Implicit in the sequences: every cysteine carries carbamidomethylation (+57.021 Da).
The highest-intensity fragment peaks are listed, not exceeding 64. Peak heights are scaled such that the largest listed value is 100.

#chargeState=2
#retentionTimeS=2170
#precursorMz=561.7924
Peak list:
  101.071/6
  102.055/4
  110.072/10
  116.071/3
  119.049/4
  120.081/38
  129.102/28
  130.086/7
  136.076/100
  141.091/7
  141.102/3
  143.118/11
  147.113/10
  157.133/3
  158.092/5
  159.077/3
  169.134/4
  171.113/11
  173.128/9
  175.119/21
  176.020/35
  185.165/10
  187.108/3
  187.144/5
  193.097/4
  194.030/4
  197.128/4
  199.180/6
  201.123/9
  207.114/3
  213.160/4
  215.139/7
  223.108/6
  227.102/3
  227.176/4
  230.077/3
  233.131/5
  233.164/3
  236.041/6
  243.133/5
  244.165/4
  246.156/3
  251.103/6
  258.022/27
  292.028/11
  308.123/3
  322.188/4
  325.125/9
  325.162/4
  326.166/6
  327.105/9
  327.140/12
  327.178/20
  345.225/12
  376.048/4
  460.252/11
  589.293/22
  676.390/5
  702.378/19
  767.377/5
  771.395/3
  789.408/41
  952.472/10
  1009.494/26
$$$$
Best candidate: IGYSLEDVAR (confidence 70%); else LGYSLEDVAR (confidence 30%)
The sequence fits with Ile and with Leu.
Peak identities, assuming the first: [(102.055, "imm(E)"), (136.076, "imm(Y)"), (143.118, "a2"), (158.092, "y1-17"), (171.113, "b2"), (173.128, "internal SL-28"), (175.119, "y1"), (201.123, "internal SL"), (215.139, "internal LE-28"), (223.108, "internal YS-28"), (243.133, "internal LE"), (246.156, "y2"), (251.103, "internal YS"), (308.123, "internal GYS"), (345.225, "y3"), (460.252, "y4"), (589.293, "y5"), (702.378, "y6"), (771.395, "y7-18"), (789.408, "y7"), (952.472, "y8"), (1009.494, "y9")]

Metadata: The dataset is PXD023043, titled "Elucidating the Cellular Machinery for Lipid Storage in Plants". The specimen is from Nicotiana benthamiana. Proteolytic enzyme: trypsin. Tandem mass spectra were obtained on Q Exactive.